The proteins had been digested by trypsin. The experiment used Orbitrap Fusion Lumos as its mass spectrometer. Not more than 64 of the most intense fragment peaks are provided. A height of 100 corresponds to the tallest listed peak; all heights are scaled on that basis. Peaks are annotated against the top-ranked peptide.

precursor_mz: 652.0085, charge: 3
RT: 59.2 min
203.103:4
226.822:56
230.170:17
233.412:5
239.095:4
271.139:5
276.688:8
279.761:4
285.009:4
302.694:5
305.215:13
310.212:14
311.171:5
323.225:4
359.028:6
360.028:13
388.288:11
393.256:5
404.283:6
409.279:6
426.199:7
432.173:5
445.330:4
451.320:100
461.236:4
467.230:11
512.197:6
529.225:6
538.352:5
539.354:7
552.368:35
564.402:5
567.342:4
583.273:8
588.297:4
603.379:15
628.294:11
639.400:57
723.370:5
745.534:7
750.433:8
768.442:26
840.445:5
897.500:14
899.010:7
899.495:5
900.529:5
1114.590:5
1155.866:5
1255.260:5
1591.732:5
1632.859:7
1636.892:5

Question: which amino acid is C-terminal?
Lysine, written K.

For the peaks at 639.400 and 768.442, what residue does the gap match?
Measured gap 129.042 versus residue mass 129.043: a match to glutamate (E).

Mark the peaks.
y(1) = 451.320, y(2) = 552.368, y(2)^2 = 276.688, y(3) = 639.400, y(4) = 768.442, y(13) = 1636.892, b(2) = 203.103, b(4) = 432.173, b(5) = 529.225, b(6) = 628.294, b(8) = 840.445, y(4)-H2O = 750.433, b(5)-NH3 = 512.197, b(7)-H2O = 723.370, int. PVL = 310.212, int. NPV = 311.171, int. PVLV = 409.279, int. DNPV = 426.199, intact tag = 305.215

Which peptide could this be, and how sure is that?
TTDNPVLVGTGMESTK(tmtpro)
Chance of being right: 99%

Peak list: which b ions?
b2, b4, b5, b6 and b8.

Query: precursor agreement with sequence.
theoretical_mz=652.0089; error=-0.7 ppm.

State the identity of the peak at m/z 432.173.
Ion: b(4). m/z: 432.173. Corresponds to the first 4 residues (TTDN), charge 1+.

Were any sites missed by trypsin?
No, none.